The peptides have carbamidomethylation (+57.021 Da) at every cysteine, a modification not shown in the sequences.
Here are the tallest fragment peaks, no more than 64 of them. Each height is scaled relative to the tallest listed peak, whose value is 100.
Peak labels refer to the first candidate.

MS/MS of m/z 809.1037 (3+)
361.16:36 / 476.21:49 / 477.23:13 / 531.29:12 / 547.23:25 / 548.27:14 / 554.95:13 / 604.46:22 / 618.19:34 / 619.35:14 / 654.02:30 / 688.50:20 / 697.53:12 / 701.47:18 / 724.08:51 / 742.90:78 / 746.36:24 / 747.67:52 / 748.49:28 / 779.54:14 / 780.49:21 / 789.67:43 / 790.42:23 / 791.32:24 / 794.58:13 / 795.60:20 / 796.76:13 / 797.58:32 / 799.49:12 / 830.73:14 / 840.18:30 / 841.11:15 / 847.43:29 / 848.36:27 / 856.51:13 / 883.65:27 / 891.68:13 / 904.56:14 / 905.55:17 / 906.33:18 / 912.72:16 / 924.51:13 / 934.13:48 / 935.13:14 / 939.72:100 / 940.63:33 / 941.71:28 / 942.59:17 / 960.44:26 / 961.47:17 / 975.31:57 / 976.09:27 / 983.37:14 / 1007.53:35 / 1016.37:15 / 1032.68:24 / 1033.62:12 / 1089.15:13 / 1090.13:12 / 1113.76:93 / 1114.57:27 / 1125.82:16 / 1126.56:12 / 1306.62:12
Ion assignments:
361.16: y(2) +WR
476.21: y(3) +D
547.23: y(4) +A
618.19: y(5) +A
848.36: y(7) +TQ[+0.9840]
961.47: y(8) +I
924.51: b(11)
554.95: b(13)^2+ +IA
604.46: b(14)^2+ +V
654.02: b(15)^2+ +V
697.53: b(16)^2+ +S
789.67: b(18)^2+ +AI
840.18: b(19)^2+ +T
904.56: b(20)^2+ +Q[+0.9840]
939.72: b(21)^2+ +A
975.31: b(22)^2+ +A
1126.56: b(24)^2+ +DW
688.50: b(16)-18^2+
724.08: b(17)-18^2+
780.49: b(9) or b(18)-18^2+
477.23: y(3) isotope
619.35: y(5) isotope
Sequences that fit: {"APAVIATGVGSIAVVSAITQ[+0.9840]AADWR": 0.30, "APAVLATGVGSIAVVSAITQAADWR[+0.9840]": 0.10}
Precursor neutral mass: 2424.289 Da

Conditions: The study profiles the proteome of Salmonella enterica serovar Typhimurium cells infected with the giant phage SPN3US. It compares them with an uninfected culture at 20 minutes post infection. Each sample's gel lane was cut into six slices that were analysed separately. The proteins had been digested by trypsin. Note that the instrument was LTQ Orbitrap Velos. Fragment m/z values are accurate only to about 0.5.